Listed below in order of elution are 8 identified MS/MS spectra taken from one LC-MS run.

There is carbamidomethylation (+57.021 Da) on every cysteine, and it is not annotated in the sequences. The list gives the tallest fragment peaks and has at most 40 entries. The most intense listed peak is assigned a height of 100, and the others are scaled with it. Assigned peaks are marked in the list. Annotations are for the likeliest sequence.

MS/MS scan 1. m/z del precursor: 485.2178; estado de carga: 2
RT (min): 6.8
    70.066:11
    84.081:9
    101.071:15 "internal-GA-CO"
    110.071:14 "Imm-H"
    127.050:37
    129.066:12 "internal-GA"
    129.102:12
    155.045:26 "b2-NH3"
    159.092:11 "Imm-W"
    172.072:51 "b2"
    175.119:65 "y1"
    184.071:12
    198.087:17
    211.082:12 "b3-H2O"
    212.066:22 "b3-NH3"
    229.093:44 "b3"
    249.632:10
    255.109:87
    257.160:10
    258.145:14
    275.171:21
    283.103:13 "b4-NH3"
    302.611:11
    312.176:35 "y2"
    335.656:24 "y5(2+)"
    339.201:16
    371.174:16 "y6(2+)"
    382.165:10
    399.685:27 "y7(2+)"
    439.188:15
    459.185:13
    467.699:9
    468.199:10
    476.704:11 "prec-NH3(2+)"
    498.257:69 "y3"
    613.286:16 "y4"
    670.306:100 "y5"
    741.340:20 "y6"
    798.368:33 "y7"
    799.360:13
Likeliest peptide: GNGAGDWHR - 99%
Modifications: none
Monoisotopic mass: 968.4213 Da
Source protein: Uncharacterized protein (ASPBRDRAFT_179032, A0A1L9UH85)

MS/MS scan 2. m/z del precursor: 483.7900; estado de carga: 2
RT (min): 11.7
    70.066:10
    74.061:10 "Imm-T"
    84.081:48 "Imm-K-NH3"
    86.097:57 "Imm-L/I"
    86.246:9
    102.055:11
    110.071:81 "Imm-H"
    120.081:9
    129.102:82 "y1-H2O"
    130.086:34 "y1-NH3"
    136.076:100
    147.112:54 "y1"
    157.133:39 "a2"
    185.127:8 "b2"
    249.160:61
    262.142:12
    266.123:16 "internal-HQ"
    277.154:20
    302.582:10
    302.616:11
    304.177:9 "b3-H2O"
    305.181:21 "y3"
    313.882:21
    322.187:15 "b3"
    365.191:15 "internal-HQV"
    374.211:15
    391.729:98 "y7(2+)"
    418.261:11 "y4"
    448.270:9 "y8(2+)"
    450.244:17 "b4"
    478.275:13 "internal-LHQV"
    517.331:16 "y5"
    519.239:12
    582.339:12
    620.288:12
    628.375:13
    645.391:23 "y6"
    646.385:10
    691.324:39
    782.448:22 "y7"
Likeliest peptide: ALHQVLGTK - 99%
Modifications: none
Monoisotopic mass: 965.5658 Da
Source protein: O-methylsterigmatocystin oxidoreductase (ASPBRDRAFT_46187, A0A1L9UB58)

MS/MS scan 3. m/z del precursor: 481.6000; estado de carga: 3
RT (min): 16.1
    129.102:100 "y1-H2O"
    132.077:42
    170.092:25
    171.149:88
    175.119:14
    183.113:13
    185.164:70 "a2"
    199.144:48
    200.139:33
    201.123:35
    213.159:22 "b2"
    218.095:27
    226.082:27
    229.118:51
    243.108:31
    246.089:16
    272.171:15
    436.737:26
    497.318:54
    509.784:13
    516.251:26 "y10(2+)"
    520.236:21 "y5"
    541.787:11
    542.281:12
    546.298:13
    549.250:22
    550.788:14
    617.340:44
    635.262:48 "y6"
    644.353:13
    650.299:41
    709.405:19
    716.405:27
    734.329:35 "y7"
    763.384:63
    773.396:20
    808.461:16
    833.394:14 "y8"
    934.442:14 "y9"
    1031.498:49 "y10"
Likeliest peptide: LVAKPTVVDDNGSK - 99%
Modifications: none
Monoisotopic mass: 1441.7777 Da
Source protein: linoleate 8R-lipoxygenase (ASPBRDRAFT_127895, A0A1L9UH05)

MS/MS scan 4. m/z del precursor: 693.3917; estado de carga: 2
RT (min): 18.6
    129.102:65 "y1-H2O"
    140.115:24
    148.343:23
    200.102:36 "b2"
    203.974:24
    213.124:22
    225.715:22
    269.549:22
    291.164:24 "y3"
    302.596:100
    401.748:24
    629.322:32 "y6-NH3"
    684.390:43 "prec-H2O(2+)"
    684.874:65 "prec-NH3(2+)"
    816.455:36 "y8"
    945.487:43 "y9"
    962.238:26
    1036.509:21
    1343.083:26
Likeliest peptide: QALKEVAQQVGSK - 90%
Modifications: none
Monoisotopic mass: 1384.7674 Da
Source protein: K Homology domain-containing protein (ASPBRDRAFT_249788, A0A1L9V1Q4)

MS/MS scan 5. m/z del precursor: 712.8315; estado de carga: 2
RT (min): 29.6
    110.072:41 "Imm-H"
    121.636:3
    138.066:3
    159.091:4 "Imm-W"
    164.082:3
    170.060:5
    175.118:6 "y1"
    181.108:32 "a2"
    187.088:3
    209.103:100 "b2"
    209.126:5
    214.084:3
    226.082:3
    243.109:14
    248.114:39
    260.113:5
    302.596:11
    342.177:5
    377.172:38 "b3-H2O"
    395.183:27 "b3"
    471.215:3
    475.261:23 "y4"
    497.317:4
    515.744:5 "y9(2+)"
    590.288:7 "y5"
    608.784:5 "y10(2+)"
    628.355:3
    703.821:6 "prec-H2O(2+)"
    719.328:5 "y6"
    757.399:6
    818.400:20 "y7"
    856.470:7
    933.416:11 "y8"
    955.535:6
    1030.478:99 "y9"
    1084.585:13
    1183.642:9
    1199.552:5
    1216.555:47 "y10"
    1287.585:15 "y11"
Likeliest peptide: HAWPDVEDAQTR - 99%
Modifications: none
Monoisotopic mass: 1423.6480 Da
Source protein: Nephrocystin 3-like N-terminal domain-containing protein (ASPBRDRAFT_162737, A0A1L9U5M6)

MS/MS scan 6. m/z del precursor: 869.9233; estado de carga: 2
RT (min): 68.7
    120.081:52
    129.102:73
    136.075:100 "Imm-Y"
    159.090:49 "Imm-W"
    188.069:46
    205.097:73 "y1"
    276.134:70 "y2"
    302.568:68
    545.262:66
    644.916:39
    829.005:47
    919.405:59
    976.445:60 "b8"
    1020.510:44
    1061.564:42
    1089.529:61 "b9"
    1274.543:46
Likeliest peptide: NYQRELDGLSSTVAW - 90%
Modifications: none
Monoisotopic mass: 1737.8322 Da
Source protein: Catalase (ASPBRDRAFT_130627, A0A1L9UD77)

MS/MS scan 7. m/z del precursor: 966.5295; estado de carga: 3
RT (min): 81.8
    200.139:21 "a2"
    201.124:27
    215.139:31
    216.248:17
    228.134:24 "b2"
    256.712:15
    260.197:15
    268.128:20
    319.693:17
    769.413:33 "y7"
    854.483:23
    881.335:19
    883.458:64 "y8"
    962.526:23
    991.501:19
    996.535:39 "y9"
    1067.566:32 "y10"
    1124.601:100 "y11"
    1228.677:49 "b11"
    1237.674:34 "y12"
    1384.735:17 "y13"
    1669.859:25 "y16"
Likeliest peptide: NIFPEKTTILAPSTFIGAINPSELAPR - 90%
Modifications: none
Monoisotopic mass: 2896.5698 Da
Source protein: Uncharacterized protein (ASPBRDRAFT_123590, A0A1L9ULY6)

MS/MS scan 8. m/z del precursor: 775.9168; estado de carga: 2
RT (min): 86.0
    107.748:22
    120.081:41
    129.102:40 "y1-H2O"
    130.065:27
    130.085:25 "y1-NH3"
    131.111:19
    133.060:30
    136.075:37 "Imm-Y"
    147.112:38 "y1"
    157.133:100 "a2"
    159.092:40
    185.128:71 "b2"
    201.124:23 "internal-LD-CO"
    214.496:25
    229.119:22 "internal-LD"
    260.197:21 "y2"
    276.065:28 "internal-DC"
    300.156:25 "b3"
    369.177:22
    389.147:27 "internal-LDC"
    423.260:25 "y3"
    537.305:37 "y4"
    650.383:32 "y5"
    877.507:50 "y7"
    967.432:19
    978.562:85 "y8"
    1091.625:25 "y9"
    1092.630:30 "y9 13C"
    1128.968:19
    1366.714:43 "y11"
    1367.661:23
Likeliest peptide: ALDCLTNLLNYLK - 99%
Modifications: only the fixed ones
Monoisotopic mass: 1549.8174 Da
Source protein: Fatty acid synthase subunit beta (ASPBRDRAFT_194025, A0A1L9UV02)

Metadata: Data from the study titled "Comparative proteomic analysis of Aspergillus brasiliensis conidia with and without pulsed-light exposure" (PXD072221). The sample was taken from Aspergillus brasiliensis CBS 101740. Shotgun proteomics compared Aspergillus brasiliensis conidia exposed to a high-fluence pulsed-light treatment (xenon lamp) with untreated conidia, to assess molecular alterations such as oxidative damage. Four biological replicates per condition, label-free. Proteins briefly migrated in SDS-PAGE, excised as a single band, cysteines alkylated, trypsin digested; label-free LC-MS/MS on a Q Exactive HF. Experimental condition: strain: CBS 101740; material: conidia; treatment: untreated control; dose: 0 J/cm2. Proteolytic enzyme: trypsin. The experiment used Q Exactive HF as its mass spectrometer.